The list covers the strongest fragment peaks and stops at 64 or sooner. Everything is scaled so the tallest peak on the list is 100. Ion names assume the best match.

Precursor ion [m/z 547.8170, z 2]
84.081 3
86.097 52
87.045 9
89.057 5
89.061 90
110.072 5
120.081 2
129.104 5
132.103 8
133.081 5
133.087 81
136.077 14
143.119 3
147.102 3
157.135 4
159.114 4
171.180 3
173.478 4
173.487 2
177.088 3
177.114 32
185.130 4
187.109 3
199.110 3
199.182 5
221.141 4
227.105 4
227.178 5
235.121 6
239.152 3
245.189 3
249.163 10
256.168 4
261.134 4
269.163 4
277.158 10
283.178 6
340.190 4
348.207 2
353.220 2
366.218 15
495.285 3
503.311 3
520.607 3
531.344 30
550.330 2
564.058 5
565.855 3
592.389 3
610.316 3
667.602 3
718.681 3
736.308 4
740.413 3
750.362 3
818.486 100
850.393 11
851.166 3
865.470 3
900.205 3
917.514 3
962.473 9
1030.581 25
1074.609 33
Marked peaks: 132.103 y1+ +L, 269.163 y2+ +H, 366.218 y3+ +P, 592.389 y5+ +LI, 818.486 y7+ +PE, 277.158 b2+ +YL, 348.207 y3-H2O+, 249.163 a2+, 340.190 int LPE, 550.330 int PELIP, 86.097 imm(L/I), 110.072 imm(H), 136.077 imm(Y)
Putative peptide: YLPELIPHL (confidence 0.98)
Mods: none
Elemental formula: C54H83N11O13
Error: +2.1 ppm

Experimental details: Sample species: Homo sapiens. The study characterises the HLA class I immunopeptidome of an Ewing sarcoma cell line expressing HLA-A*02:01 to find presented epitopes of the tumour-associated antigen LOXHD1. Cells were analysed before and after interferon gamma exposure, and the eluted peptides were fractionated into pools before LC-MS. Sample details: run type: fraction series; strain: SK-N-MC expressing HLA-A*02:01; material: cells; health: Ewing sarcoma; treatment: untreated; extract: HLA class I peptides (bb7.2 immunoprecipitation); fraction: 9. Digestion enzyme: none used. Data acquired on Orbitrap Fusion.